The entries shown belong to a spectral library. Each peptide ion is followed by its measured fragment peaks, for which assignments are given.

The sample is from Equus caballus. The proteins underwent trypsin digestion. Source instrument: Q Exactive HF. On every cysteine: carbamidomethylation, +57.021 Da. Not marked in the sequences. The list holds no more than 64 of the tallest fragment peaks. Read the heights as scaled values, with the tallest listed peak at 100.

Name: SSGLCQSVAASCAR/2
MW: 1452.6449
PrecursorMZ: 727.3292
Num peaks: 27
131.536 14
133.043 27 Imm-C(cam)
143.118 16
157.061 25 b2-18
173.129 71
214.082 77 b3-18
232.093 30 b3
279.361 12
288.146 25
289.097 15 internal CQ
303.761 69
386.130 19
447.709 15
493.221 20 y4
493.259 23
564.252 17 y5
567.875 15
634.726 19
635.293 100 y6
679.515 16
709.366 34
734.361 52 y7
821.391 85 y8
949.446 76 y9
1003.491 17
1109.479 76 y10
1228.070 14
ID confidence: 99%

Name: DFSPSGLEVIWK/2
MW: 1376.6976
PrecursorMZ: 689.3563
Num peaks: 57
130.065 5
130.087 9 y1-17
136.076 4
140.107 2
147.113 10 y1
157.097 15 internal SP-28
157.134 2
159.092 13 Imm-W
170.593 2
171.113 3 internal GL
175.087 9
185.092 13 internal SP
187.086 3
199.179 2
199.374 2
217.097 4
224.103 3 internal PSG-18
235.108 100 a2
242.114 3 internal PSG
245.094 2 b2-18
254.114 2 internal SPS-18
263.102 21 b2
272.125 3 internal SPS
272.176 4
288.171 4
291.684 2
303.764 12
309.217 3
316.165 4 y2-17
327.203 5
327.226 3
333.193 25 y2
342.203 2 internal LEV
345.275 3
355.197 4 internal PSGL
387.187 3 internal SGLE
399.224 4 internal GLEV
416.192 2
446.277 13 y3
468.245 3
484.240 14 internal PSGLE
486.255 4
545.345 5 y4
555.313 3
565.299 2
583.310 17 internal PSGLEV
599.338 2
668.397 3
670.338 3
674.385 8 y5
696.391 4
785.427 2
844.491 14 y7
931.525 17 y8
1028.573 9 y9
1115.615 4 y10
1373.143 2
ID confidence: 99%